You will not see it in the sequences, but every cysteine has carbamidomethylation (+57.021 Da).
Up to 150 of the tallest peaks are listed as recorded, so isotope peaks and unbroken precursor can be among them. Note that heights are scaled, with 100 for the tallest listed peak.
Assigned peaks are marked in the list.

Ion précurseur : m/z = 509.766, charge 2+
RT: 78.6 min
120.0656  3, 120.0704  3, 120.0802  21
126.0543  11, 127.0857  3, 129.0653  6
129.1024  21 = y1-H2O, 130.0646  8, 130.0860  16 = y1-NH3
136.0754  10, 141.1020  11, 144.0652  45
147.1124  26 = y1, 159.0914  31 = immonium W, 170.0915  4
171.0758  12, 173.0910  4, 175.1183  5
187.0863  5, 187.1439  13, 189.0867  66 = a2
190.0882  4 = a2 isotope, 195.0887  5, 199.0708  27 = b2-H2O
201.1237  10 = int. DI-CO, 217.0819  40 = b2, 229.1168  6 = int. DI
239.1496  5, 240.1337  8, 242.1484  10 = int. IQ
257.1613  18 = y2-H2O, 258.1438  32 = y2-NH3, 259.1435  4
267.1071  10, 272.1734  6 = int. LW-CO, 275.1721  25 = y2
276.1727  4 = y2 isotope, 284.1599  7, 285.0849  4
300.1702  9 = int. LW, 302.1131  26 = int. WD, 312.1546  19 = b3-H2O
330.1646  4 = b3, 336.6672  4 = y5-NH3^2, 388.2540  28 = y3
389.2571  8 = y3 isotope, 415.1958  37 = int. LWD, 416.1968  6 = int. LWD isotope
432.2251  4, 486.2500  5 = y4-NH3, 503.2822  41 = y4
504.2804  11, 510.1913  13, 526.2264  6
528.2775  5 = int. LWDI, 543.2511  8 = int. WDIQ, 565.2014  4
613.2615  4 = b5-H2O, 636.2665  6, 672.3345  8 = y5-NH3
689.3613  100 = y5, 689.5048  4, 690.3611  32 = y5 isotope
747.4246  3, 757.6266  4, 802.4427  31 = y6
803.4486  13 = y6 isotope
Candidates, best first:
  DTLWDIQK 99%
Molecular formula: C46H71N11O15; Matched intensity: 74%; Bonds covered: 6 of 7; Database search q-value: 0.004; Protein's organism: Homo sapiens; Observed mass: 1017.517 Da; Termini: one end was not made by the enzyme; Residues the ladder does not order: D1-T2

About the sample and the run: Taxon: Homo sapiens. Proteins were cut into peptides with trypsin. The spectra come from LTQ Orbitrap Elite, and fragmentation was by HCD.